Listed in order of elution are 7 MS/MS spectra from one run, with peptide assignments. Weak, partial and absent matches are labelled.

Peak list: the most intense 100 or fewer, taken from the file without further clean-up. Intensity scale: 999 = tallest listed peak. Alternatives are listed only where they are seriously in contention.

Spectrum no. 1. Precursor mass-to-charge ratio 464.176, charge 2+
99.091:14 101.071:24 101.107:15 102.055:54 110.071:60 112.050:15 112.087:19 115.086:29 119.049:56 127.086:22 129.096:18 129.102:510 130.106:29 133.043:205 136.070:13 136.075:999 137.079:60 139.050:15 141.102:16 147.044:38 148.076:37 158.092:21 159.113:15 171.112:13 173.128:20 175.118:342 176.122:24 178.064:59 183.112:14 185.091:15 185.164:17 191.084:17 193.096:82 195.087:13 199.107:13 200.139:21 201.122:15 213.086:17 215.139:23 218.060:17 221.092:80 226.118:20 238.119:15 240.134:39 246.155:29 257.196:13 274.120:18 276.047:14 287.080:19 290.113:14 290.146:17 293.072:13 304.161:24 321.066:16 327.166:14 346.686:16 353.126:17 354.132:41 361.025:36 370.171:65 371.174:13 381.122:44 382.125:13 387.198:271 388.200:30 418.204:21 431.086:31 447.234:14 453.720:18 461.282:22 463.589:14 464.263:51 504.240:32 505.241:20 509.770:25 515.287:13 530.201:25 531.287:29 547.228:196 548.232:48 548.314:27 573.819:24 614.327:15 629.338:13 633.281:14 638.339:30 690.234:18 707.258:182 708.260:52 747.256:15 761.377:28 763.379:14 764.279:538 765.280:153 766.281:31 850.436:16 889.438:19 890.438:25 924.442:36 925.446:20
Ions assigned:
mz,ion
175.118,y1
290.146,y2
387.198,y3
547.228,y4
274.120,y4++
707.258,y5
354.132,y5++
764.279,y6
221.092,b2
381.122,b3
158.092,y1-NH3
370.171,y3-NH3
530.201,y4-NH3
690.234,y5-NH3
747.256,y6-NH3
193.096,a2
353.126,a3
185.091,internal PD-CO
213.086,internal PD
218.060,internal GC(cam)
293.072,internal C(cam)C(cam)-CO
321.066,internal C(cam)C(cam)
112.087,R-NH3 immonium
133.043,C(cam) immonium
136.075,Y immonium
137.079,Y immonium M+1
176.122,y1 M+1
371.174,y3-NH3 M+1
382.125,b3 M+1
388.200,y3 M+1
548.232,y4 M+1
708.260,y5 M+1
765.280,y6 M+1
766.281,y6 M+2
Sequence: YGC(cam)C(cam)PDR
Assignment confidence: 90%
Calculated mass: 926.3375 Da; Intensity explained: 65%; From protein: Papilin (PAPLN, O95428)

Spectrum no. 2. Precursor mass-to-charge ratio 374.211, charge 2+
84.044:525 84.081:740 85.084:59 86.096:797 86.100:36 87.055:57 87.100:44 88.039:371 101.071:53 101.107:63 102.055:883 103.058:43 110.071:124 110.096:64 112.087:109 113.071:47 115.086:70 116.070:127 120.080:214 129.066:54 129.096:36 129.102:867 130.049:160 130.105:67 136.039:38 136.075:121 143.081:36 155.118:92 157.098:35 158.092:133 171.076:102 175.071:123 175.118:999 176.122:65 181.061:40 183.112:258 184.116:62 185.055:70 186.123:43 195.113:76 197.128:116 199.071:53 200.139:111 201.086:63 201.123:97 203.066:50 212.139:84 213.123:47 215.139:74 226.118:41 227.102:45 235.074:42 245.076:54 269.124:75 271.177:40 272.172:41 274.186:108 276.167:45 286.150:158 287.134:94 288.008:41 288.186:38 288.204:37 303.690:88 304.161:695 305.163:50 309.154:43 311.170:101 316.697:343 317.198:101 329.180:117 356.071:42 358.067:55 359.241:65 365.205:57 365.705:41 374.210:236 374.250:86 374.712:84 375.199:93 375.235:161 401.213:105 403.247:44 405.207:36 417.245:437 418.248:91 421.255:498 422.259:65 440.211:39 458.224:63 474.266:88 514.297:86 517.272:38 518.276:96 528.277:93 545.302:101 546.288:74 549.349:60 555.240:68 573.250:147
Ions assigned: -
Sequence: not identified

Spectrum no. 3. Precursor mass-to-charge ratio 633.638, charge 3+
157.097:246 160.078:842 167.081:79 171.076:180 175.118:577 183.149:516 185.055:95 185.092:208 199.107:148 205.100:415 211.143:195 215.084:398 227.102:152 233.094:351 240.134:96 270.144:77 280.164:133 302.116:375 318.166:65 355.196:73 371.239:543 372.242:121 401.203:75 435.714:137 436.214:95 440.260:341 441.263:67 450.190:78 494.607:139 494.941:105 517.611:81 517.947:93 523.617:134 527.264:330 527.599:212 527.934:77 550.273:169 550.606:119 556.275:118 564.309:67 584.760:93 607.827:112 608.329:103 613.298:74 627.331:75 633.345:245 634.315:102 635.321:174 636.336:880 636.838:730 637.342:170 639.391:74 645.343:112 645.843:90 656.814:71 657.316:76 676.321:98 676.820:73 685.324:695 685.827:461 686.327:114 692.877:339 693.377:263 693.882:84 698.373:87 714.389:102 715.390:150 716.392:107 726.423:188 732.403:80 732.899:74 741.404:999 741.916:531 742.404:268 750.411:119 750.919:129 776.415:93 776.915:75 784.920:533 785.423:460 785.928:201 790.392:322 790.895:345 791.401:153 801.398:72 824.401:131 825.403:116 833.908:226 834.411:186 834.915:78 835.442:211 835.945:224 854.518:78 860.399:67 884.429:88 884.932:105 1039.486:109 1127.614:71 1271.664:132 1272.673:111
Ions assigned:
mz,ion
175.118,y1
371.239,y3
824.401,y7
613.298,y11++
656.814,y12++
685.324,y13++
790.392,y15++
527.264,y15+++
833.908,y16++
556.275,y16+++
884.429,y17++
233.094,b2
440.260,y4-H3PO4
639.391,y6-H3PO4
726.423,y7-H3PO4
854.518,y8-H3PO4
1127.614,y11-H3PO4
564.309,y11-H3PO4++
607.827,y12-H3PO4++
1271.664,y13-H3PO4
636.336,y13-H3PO4++
676.321,y13-H2O++
692.877,y14-H3PO4++
741.404,y15-H3PO4++
784.920,y16-H3PO4++
835.442,y17-H3PO4++
215.084,b2-H2O
302.116,b3-H2O
205.100,a2
157.097,internal SP-CO
167.081,internal SP-H2O
183.149,internal PI-CO
185.092,internal SP
211.143,internal PI
355.196,internal SPIG
372.242,y3 M+1
441.263,y4-H3PO4 M+1
527.599,y15+++ M+1
527.934,y15+++ M+2
608.329,y12-H3PO4++ M+1
636.838,y13-H3PO4++ M+1
637.342,y13-H3PO4++ M+2
657.316,y12++ M+1
676.820,y13-H2O++ M+1
685.827,y13++ M+1
686.327,y13++ M+2
693.377,y14-H3PO4++ M+1
693.882,y14-H3PO4++ M+2
785.423,y16-H3PO4++ M+1
785.928,y16-H3PO4++ M+2
790.895,y15++ M+1
791.401,y15++ M+2
825.403,y7 M+1
834.411,y16++ M+1
834.915,y16++ M+2
835.945,y17-H3PO4++ M+1
884.932,y17++ M+1
1272.673,y13-H3PO4 M+1
Sequence: MTSPIGSGSEKSAKS(ph)PVR
Assignment confidence: 99%
Calculated mass: 1897.8969 Da; Intensity explained: 71%; From protein: Neurofilament protein (NF220, Q25388)

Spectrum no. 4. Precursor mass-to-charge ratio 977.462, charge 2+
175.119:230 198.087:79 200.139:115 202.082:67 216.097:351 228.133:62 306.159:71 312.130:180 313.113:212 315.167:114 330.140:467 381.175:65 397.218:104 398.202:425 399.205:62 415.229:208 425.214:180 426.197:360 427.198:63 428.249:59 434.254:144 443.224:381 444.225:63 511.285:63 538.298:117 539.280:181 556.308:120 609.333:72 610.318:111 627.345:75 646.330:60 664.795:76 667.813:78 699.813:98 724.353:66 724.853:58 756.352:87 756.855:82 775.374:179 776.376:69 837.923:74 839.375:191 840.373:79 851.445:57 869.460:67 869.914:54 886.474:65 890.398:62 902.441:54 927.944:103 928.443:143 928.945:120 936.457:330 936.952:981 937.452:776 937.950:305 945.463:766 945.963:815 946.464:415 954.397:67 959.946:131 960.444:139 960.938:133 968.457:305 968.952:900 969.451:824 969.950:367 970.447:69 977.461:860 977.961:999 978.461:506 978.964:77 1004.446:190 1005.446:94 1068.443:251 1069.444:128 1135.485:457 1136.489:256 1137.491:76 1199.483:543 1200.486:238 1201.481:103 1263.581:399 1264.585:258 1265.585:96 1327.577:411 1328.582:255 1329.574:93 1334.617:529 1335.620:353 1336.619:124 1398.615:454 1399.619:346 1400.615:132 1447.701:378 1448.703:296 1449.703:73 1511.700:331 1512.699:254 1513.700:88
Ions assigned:
mz,ion
175.119,y1
306.159,y2
434.254,y3
839.375,y6
954.397,y7
1068.443,y8
1199.483,y9
1327.577,y10
1398.615,y11
699.813,y11++
1511.700,y12
756.352,y12++
869.914,y14++
216.097,b2
330.140,b3
443.224,b4
556.308,b5
627.345,b6
886.474,b8
890.398,b15++
646.330,y5-CH4SO
775.374,y6-CH4SO
1004.446,y8-CH4SO
1135.485,y9-CH4SO
1263.581,y10-CH4SO
1334.617,y11-CH4SO
667.813,y11-CH4SO++
1447.701,y12-CH4SO
724.353,y12-CH4SO++
837.923,y14-CH4SO++
198.087,b2-H2O
312.130,b3-H2O
313.113,b3-NH3
425.214,b4-H2O
426.197,b4-NH3
538.298,b5-H2O
539.280,b5-NH3
609.333,b6-H2O
610.318,b6-NH3
869.460,b8-NH3
415.229,a4
945.463,prec-CH4SO++
968.457,prec-H2O++
968.952,prec-NH3++
977.461,prec++
200.139,internal AK
202.082,internal SN
228.133,internal NI
315.167,internal SNI
428.249,internal SNIL
427.198,b4-NH3 M+1
444.225,b4 M+1
724.853,y12-CH4SO++ M+1
756.855,y12++ M+1
776.376,y6-CH4SO M+1
840.373,y6 M+1
945.963,prec-CH4SO++ M+1
946.464,prec-CH4SO++ M+2
969.451,prec-NH3++ M+1
969.950,prec-NH3++ M+2
970.447,prec-NH3++ M+3
977.961,prec++ M+1
978.461,prec++ M+2
978.964,prec++ M+3
1005.446,y8-CH4SO M+1
1069.444,y8 M+1
1136.489,y9-CH4SO M+1
1137.491,y9-CH4SO M+2
1200.486,y9 M+1
1201.481,y9 M+2
1264.585,y10-CH4SO M+1
1265.585,y10-CH4SO M+2
1328.582,y10 M+1
1329.574,y10 M+2
1335.620,y11-CH4SO M+1
1336.619,y11-CH4SO M+2
1399.619,y11 M+1
1400.615,y11 M+2
1448.703,y12-CH4SO M+1
1449.703,y12-CH4SO M+2
1512.699,y12 M+1
1513.700,y12 M+2
Sequence: QSNILAKMNDEM(ox)EKMR
Assignment confidence: 99%
Calculated mass: 1952.9118 Da; Intensity explained: 83%

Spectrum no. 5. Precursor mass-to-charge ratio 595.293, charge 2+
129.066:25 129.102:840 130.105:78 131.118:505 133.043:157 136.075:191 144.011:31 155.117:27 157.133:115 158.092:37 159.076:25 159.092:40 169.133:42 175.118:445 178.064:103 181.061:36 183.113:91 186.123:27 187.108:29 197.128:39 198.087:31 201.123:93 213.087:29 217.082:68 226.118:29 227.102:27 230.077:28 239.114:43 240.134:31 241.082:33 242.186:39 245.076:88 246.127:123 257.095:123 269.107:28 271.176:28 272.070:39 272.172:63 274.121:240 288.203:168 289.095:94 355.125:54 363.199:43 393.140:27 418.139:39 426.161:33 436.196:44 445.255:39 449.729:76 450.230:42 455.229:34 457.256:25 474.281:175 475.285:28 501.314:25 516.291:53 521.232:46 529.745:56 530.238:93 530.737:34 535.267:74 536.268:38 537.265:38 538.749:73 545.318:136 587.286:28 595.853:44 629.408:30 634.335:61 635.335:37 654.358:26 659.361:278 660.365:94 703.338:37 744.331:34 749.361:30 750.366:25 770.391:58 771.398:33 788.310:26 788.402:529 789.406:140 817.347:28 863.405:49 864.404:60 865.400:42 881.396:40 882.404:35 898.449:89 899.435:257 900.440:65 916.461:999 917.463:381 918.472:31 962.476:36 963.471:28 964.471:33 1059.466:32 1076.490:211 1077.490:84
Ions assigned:
mz,ion
175.118,y1
288.203,y2
474.281,y3
545.318,y4
659.361,y5
788.402,y6
916.461,y7
1076.490,y8
538.749,y8++
274.121,b2
158.092,y1-NH3
271.176,y2-NH3
457.256,y3-NH3
770.391,y6-H2O
898.449,y7-H2O
899.435,y7-NH3
449.729,y7-H2O++
1059.466,y8-NH3
529.745,y8-H2O++
530.238,y8-NH3++
246.127,a2
289.095,internal C(cam)Q
418.139,internal C(cam)QE
133.043,C(cam) immonium
159.092,W immonium
450.230,y7-H2O++ M+1
475.285,y3 M+1
530.737,y8-NH3++ M+1
660.365,y5 M+1
771.398,y6-H2O M+1
789.406,y6 M+1
900.440,y7-NH3 M+1
917.463,y7 M+1
918.472,y7 M+2
1077.490,y8 M+1
Sequence: LC(cam)QENAWLR
Assignment confidence: 99%
Calculated mass: 1188.5710 Da; Intensity explained: 56%; From protein: Kinesin light chain (P46825)

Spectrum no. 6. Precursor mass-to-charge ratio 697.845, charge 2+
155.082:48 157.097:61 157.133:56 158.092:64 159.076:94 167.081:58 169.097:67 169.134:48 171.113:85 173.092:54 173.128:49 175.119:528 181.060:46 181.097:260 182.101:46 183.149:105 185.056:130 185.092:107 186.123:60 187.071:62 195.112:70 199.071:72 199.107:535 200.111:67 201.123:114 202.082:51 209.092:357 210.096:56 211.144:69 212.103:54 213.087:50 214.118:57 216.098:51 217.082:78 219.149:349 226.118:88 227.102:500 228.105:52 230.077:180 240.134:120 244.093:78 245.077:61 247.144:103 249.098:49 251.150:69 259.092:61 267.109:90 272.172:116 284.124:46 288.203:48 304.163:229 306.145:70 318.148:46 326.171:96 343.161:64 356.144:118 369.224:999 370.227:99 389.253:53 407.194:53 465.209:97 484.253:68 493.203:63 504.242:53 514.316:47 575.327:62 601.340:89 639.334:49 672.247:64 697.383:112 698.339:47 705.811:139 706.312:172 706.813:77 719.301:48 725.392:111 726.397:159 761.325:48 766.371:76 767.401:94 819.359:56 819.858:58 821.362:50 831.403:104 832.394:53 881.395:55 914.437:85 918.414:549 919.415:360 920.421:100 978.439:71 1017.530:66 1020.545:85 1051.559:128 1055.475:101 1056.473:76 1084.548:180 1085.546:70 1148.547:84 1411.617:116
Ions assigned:
mz,ion
175.119,y1
272.172,y2
369.224,y3
484.253,y4
831.403,y7
978.439,y8
1148.547,y10
247.144,b2
304.163,b3
158.092,y1-NH3
767.401,y7-CH4SO
914.437,y8-CH4SO
1084.548,y10-CH4SO
219.149,a2
318.148,internal GLM(ox)
326.171,internal IDP
370.227,y3 M+1
1085.546,y10-CH4SO M+1
Sequence: FVGLM(ox)SM(ox)IDPPR
Assignment confidence: 85%
Calculated mass: 1393.6734 Da; Intensity explained: 29%

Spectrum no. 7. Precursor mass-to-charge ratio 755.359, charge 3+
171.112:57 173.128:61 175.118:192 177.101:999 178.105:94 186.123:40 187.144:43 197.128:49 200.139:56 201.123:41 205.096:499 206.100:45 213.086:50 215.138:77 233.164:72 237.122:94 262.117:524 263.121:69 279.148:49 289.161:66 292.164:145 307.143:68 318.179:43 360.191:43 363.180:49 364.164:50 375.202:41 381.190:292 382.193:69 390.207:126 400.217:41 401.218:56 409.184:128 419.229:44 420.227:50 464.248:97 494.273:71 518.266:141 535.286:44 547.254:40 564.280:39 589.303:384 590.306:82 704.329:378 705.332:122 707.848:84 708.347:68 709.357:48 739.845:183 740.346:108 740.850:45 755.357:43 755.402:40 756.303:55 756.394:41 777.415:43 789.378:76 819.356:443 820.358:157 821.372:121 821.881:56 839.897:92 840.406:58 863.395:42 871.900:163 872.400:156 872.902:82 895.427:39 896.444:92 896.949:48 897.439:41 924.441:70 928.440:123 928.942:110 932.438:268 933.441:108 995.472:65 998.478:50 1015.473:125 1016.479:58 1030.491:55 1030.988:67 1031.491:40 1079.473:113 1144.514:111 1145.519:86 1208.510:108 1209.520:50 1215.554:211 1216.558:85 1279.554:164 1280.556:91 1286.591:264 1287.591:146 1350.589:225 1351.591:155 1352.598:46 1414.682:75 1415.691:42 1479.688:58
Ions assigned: -
Sequence: no peptide assigned

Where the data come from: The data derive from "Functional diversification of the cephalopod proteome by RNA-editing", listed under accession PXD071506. The study covers Homo sapiens and Doryteuthis pealeii. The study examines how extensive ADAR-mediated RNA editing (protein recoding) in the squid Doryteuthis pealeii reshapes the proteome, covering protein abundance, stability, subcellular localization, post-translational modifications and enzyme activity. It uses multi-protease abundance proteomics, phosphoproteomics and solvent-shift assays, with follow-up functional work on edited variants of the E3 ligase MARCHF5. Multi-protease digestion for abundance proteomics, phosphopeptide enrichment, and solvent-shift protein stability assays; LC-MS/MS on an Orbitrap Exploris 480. The proteins had been digested by trypsin. The instrument was Orbitrap Exploris 480, and the fragmentation method was HCD.